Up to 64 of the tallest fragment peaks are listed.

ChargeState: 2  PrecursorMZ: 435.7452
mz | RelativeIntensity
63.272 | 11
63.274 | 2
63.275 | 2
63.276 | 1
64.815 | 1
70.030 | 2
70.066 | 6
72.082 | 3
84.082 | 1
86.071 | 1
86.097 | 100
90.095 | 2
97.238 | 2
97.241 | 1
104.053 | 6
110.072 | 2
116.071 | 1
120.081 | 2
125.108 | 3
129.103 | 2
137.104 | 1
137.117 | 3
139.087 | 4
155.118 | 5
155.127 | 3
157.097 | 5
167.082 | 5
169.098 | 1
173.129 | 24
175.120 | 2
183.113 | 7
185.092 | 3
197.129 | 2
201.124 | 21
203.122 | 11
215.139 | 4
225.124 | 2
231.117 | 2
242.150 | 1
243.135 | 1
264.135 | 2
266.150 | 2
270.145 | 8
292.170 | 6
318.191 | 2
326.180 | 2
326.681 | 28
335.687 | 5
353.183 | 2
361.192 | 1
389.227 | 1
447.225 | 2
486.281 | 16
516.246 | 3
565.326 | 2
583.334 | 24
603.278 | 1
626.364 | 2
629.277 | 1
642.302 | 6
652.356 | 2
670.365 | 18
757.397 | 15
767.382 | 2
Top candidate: LSSPPAYK[Label:13C(6)15N(2)] (99%)
Modifications: a heavy SILAC label on K8 | Monoisotopic mass: 869.4738 Da | Error: +2.3 ppm | Explained intensity: 75% | Source protein: transketolase (Tkt, Q9VHN7) | Residues: 307-314 | Observed mass: 869.476 Da
Matched peaks: {"y1+": 155.127, "y2+": 318.191, "y3+": 389.227, "y4+": 486.281, "y5+": 583.334, "y5++": 292.170, "y6+": 670.365, "y6++": 335.687, "y7+": 757.397, "b2+": 201.124, "y1-H2O+": 137.117, "y6-H2O+": 652.356, "y6-H2O++": 326.681, "b2-H2O+": 183.113, "b3-H2O+": 270.145, "a2+": 173.129, "internal SP-CO": 157.097, "internal SP-H2O": 167.082, "internal PA": 169.098, "internal SP": 185.092, "internal PPA": 266.150, "internal SPPA": 353.183, "immonium P": 70.066, "immonium L/I": 86.097}

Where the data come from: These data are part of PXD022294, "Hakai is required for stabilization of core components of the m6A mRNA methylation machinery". In terms of species, the sample is from Drosophila melanogaster. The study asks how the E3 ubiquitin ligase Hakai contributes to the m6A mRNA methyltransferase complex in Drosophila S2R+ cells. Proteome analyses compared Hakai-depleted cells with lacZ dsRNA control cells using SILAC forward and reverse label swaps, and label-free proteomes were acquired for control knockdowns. Recorded for this sample: strain: S2R+; material: cells; silac mix: Hakai knockdown (heavy) vs lacZ control knockdown (light), forward. Digestion protease: trypsin. MS/MS on Q Exactive Plus, fragmentation by HCD.